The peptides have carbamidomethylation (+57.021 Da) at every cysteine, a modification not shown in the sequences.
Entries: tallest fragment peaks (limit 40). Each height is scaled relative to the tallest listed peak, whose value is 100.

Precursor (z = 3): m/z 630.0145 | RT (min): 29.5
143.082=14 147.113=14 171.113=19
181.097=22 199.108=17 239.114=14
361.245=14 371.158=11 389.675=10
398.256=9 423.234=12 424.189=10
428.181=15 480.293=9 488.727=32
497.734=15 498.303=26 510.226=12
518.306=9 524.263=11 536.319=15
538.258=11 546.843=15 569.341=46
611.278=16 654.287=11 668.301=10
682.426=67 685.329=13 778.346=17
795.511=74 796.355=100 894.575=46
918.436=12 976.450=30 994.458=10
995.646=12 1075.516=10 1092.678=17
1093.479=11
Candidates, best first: {"AATEHTGQPTVILAHTIK": 0.99}
Chemical formula: C83H138N24O26; Calculated monoisotopic mass: 1887.0214 Da; Explained intensity: 84%; Bonds covered: 12 of 17; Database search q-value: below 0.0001; Precursor neutral mass: 1887.022 Da
Matched peaks: 143.08 (b2+); 147.11 (y1+); 171.11 (internal PT-CO); 181.10 (internal PT-H2O); 199.11 (internal PT); 239.11 (internal HT); 361.25 (y3+); 389.68 (b8-H2O++); 398.26 (y7++); 423.23 (internal LAHT); 480.29 (y4-H2O+); 488.73 (b10-H2O++); 497.73 (b10++); 498.30 (y4+); 510.23 (b5+); 538.26 (b11-H2O++); 546.84 (y10++); 569.34 (y5+); 611.28 (b6+); 668.30 (b7+); 682.43 (y6+); 778.35 (b8-H2O+); 795.51 (y7+); 796.36 (b8+); 894.58 (y8+); 976.45 (b10-H2O+); 994.46 (b10+); 1075.52 (b11-H2O+); 1092.68 (y10+)

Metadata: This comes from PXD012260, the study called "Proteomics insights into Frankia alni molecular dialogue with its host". Sample: Frankia alni ACN14a. Sample details: strain: ACN14a. Protease for the digest: trypsin. Measured on Q Exactive.